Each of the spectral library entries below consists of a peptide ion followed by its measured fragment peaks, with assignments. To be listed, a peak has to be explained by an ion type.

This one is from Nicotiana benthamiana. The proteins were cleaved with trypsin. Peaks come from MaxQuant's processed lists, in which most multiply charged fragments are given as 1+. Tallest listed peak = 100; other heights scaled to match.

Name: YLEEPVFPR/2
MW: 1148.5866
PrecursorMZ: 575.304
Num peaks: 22
112.087 5 Imm-R-NH3
120.081 17 Imm-F
136.075 72 Imm-Y
157.108 7 y1-H2O
169.133 7 int(PV-CO)
175.119 31 y1
197.128 10 int(PV)
215.139 10 int(LE-CO)
217.133 6 int(FP-CO)
243.134 7 int(LE)
245.128 15 int(FP)
249.159 70 a2
272.172 10 y2
277.154 33 b2
344.197 11 int(PVF)
406.197 9 b3
419.236 9 y3
615.360 89 y5
744.403 29 y6
855.436 11 y7-H2O
873.446 100 y7
986.528 13 y8
Conf.: 0.90